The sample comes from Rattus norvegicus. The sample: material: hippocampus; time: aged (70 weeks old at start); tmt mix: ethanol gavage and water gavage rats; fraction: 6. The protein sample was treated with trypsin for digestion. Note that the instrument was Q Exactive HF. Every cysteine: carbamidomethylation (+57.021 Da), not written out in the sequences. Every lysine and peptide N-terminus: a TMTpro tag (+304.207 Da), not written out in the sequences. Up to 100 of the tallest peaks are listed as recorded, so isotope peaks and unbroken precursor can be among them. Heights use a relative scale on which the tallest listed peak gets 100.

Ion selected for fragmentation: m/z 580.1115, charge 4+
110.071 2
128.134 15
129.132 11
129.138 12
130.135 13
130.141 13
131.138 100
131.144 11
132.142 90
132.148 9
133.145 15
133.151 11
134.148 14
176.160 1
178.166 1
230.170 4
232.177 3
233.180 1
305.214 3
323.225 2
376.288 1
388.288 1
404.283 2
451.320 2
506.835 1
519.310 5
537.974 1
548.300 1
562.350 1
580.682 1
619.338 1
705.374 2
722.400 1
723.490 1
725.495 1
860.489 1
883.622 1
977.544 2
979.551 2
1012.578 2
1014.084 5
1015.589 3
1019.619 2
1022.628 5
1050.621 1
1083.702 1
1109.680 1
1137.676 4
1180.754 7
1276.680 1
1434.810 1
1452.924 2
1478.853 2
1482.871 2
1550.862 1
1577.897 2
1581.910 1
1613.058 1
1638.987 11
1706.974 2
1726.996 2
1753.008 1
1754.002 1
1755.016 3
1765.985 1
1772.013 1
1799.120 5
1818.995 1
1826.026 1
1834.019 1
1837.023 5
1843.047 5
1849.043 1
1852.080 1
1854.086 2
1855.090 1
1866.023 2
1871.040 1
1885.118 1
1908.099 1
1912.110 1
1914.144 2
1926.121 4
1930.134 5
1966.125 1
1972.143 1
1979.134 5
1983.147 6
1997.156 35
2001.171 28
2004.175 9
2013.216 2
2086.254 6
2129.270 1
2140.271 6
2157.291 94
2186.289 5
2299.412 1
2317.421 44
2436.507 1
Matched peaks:
reporter	131.138
reporter	132.142
p	2317.421
reporter	133.145
reporter	128.134
reporter	134.148
reporter	130.141
reporter	130.135
reporter	129.138
reporter	129.132
reporter	131.144
reporter	133.151
reporter	132.148
y5	1180.754
b2	519.310
y8	1799.120
b5	1137.676
tag ion	305.214
y9	1914.144
y1	451.320
b4	705.374
b1	404.283
a5	1109.680
y2	883.622
y6	1613.058
b8	1434.810
y4	1083.702
a1	376.288
y3++	506.835
ID: VDGEKPAEKK
Conf.: high, 90%
Lower-ranked matches: -
PTMs: only the fixed ones; Calculated monoisotopic mass: 2316.4159 Da; Error: +0.4 ppm; Explained intensity: 57%; Observed mass: 2316.417 Da; Order not fixed by the main ion series: G3-E4